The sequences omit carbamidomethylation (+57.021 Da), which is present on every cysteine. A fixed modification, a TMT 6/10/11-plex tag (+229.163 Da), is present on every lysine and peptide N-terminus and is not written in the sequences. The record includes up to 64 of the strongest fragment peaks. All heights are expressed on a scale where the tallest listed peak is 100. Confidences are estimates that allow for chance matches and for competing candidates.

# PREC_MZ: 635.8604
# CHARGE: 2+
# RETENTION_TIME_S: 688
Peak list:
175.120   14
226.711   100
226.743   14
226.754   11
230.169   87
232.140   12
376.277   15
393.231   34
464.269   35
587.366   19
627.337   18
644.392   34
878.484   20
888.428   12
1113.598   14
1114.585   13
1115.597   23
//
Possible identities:
* YAYGPNK - 99%
Mods: only the fixed ones
Calculated mass: 1269.7123 Da
Precursor error: -4.8 ppm
Backbone bonds with an ion: 5 of 6
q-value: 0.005
Species: Arabidopsis thaliana
Order not fixed by the main ion series: P5-N6
Annotation: 230.169 tag ion, 376.277 y1, 393.231 b1, 464.269 b2, 587.366 y3, 627.337 b3, 644.392 y4, 878.484 y6

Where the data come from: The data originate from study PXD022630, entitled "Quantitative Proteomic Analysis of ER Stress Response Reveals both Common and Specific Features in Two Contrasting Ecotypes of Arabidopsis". This sample is of Arabidopsis thaliana origin. The sample: material: whole seedlings. The digesting enzyme was trypsin. For these measurements the instrument was Q Exactive and fragmentation was done by HCD.